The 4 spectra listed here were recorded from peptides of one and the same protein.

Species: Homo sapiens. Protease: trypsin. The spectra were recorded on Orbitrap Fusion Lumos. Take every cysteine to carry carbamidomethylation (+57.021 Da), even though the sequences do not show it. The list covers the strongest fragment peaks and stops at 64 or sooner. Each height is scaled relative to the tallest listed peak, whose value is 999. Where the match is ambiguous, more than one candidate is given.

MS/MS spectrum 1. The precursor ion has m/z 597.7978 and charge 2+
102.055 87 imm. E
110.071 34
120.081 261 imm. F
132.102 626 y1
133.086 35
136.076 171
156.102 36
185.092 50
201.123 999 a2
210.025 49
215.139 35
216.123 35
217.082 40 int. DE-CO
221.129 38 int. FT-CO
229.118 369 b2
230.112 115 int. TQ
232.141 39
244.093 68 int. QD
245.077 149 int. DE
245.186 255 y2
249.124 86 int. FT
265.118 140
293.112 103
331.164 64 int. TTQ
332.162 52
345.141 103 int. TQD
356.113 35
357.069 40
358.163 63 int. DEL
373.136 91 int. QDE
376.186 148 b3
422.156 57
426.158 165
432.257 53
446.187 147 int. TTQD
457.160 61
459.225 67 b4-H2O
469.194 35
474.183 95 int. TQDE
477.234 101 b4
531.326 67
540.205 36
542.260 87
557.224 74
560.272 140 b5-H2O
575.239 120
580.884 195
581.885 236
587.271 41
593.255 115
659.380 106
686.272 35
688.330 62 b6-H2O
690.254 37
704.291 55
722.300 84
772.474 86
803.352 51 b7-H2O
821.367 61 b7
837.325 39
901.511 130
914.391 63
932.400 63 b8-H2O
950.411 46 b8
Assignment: DIFTTQDELL
Reliability: firm, 99%

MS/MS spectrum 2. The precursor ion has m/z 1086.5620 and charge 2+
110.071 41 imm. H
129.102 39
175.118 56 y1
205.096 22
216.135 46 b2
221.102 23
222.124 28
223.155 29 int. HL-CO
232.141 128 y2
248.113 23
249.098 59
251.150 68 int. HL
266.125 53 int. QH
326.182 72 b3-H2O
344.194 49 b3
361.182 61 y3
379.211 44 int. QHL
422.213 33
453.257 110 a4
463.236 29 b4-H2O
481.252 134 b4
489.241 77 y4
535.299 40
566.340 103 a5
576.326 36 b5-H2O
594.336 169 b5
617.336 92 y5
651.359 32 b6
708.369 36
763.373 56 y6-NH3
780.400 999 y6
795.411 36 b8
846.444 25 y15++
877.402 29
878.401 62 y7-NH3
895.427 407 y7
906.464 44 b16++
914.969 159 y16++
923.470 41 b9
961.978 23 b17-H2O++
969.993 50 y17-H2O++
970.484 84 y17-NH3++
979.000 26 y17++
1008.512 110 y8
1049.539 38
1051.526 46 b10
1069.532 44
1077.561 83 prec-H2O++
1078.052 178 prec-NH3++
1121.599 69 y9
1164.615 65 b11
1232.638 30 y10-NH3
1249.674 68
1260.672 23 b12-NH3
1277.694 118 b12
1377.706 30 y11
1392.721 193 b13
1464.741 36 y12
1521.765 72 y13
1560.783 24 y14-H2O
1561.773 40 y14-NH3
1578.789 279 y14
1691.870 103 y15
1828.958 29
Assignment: SKQHLGGSQQLLN[Deamidated]YKQEGR
Reliability: firm, 99%

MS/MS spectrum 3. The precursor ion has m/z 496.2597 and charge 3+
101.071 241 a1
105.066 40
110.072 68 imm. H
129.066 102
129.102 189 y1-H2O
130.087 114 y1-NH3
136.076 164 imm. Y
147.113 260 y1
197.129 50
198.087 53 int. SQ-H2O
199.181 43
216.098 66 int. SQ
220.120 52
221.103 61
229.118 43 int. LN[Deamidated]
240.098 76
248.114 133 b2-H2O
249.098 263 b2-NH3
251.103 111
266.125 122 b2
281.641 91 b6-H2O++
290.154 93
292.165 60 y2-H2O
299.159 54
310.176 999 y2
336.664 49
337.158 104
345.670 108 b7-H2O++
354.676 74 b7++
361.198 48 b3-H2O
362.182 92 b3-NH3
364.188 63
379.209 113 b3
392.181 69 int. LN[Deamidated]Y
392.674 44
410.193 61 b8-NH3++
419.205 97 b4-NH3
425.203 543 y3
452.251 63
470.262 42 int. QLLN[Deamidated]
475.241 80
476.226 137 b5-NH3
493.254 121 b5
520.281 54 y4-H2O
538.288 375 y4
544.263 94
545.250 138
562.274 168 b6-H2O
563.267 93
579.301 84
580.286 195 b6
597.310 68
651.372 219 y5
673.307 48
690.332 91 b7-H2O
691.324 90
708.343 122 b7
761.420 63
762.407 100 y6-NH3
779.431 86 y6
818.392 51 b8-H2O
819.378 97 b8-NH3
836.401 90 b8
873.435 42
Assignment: QHLGGSQQLLN[Deamidated]YK
Reliability: firm, 99%

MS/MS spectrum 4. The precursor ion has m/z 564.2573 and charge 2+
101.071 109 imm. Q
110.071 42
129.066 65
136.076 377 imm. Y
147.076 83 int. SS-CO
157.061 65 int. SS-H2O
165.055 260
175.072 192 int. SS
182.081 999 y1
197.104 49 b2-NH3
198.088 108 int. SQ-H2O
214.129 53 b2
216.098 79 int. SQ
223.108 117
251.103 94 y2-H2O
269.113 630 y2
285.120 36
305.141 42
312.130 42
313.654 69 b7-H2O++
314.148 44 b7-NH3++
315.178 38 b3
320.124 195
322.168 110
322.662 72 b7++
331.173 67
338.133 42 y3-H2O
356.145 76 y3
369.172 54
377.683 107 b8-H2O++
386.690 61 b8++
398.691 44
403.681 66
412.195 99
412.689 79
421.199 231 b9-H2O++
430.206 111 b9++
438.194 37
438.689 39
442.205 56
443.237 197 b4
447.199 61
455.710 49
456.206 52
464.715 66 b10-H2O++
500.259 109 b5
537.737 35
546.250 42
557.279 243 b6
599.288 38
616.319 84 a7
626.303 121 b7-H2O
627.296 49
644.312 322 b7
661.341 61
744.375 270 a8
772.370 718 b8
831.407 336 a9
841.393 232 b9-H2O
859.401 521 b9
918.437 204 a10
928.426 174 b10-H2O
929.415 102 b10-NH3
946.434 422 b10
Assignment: GRTQGGSQSSY
Reliability: firm, 99%

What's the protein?
Semenogelin-2 (SEMG2, Q02383).

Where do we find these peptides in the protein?
SKQHLGGSQQLLNYKQEGR (96-114), QHLGGSQQLLNYK (98-110), GRTQGGSQSSY (184-194), DIFTTQDELL (252-261).

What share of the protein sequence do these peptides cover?
40 of its 582 residues (7%).